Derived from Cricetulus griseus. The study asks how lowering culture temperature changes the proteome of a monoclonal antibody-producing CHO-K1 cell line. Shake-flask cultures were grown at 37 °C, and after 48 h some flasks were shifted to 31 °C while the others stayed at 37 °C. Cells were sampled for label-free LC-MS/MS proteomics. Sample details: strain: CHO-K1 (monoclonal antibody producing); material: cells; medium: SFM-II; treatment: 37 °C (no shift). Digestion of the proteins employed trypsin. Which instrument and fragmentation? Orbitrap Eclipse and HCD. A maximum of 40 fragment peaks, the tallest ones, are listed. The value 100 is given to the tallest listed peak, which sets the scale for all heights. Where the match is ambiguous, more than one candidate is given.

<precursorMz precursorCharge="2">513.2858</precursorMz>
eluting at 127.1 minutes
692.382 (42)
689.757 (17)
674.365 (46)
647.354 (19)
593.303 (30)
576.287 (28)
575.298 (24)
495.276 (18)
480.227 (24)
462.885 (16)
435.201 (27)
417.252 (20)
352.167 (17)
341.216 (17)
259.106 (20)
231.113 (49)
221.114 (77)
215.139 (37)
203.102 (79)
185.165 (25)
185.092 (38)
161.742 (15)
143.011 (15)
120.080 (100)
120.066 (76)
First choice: QFGFIVLTT
ID confidence: confident
PTMs: none | Chemical formula: C50H76N10O13 | Calculated monoisotopic mass: 1024.5593 Da | Share of listed intensity explained: 71% | Bonds covered: 5 of 8 | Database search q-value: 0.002 | Neutral mass: 1024.557 Da | Cleavage: one end was not made by the enzyme
Peak identities:
ion	m/z
immonium F	120.08
y2-18	203.10
y2	221.11
y1	120.07
b6-18	674.37
b6	692.38
int. LT	215.14
b5	593.30
b5-17	576.29
b4	480.23
b5-18	575.30
int. GFIV	417.25
b2-17	259.11
int. FGF	352.17